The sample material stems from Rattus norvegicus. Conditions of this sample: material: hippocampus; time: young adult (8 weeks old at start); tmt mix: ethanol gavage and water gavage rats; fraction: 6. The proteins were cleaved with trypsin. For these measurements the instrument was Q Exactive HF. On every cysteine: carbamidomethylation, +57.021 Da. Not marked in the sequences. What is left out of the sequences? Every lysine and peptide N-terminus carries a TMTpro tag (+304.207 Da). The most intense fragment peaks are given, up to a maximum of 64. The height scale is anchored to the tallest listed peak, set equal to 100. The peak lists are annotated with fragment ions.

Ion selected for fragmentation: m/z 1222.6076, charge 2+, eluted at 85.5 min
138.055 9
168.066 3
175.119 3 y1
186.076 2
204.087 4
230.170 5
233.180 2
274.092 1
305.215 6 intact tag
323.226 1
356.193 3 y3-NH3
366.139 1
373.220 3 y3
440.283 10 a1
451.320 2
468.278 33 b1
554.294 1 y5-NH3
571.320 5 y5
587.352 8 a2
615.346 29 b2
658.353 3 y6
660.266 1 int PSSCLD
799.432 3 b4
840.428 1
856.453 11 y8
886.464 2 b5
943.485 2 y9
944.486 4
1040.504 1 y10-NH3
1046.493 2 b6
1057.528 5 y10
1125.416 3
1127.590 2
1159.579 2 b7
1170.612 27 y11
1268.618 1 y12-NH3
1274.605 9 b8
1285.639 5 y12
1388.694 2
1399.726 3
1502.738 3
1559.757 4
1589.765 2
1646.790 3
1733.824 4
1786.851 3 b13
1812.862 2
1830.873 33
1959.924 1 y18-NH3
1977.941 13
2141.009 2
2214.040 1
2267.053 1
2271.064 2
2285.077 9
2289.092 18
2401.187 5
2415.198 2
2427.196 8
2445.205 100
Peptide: YFPSSCLDLNSPTSPTPTR
Estimated confidence: 0.99
Could also be: -
Mods: only the fixed ones
Bond coverage: 14 of 18
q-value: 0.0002
Precursor neutral mass: 2443.201 Da